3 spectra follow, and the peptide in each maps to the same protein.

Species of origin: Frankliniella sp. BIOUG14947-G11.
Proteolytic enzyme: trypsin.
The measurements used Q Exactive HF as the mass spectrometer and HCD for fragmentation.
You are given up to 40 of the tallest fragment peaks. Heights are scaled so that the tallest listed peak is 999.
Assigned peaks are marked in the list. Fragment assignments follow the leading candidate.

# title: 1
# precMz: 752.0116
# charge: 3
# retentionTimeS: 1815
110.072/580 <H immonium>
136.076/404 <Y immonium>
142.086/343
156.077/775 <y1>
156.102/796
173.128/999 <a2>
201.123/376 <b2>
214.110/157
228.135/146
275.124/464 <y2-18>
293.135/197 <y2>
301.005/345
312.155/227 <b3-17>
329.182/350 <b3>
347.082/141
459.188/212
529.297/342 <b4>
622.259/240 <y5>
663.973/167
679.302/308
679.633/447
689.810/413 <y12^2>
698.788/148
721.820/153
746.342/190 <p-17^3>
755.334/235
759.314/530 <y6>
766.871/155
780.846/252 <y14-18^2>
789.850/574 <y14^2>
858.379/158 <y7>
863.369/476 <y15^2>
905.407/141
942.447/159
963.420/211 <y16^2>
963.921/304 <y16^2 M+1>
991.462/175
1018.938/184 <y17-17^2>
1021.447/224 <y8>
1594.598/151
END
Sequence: SLQK(+72.02)M(+15.99)AESGNVYVHDVDHH
Posterior probability: 0.90

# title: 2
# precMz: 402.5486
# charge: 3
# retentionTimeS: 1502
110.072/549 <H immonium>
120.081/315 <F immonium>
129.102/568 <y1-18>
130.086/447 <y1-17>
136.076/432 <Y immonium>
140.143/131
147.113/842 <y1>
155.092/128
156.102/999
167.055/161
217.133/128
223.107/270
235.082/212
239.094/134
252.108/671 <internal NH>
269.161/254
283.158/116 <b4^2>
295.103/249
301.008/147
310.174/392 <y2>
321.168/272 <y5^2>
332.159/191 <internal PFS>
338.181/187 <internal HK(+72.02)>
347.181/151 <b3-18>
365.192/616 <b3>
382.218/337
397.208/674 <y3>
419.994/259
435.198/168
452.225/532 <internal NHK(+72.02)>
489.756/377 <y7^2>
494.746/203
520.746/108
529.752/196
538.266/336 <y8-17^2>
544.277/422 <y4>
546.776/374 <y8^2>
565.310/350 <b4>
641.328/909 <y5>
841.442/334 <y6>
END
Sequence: LNHK(+72.02)PFSYK
Posterior probability: 0.90

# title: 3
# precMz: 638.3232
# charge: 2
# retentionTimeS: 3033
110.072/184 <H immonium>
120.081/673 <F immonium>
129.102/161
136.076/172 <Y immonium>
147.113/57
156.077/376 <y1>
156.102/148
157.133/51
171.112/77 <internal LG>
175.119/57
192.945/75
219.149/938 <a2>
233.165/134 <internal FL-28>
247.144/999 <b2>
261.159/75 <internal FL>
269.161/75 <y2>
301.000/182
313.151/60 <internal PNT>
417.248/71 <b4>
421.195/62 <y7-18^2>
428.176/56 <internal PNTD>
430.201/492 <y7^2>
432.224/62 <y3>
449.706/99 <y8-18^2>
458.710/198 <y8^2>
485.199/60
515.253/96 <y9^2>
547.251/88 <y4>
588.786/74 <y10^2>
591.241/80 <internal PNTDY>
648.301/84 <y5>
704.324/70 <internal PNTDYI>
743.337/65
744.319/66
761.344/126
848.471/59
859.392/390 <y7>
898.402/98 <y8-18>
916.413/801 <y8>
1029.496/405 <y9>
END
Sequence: VFLGPNTDYIH
Posterior probability: 0.99

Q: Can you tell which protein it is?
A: Allergen Cr-PI-like (LOC113214392, A0A6J1TCU3, Frankliniella occidentalis).

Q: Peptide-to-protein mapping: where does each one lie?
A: LNHKPFSYK (490-498), VFLGPNTDYIH (513-523), SLQKMAESGNVYVHDVDHH (586-604).

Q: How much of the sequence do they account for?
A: They cover 39 of 747 residues (5%).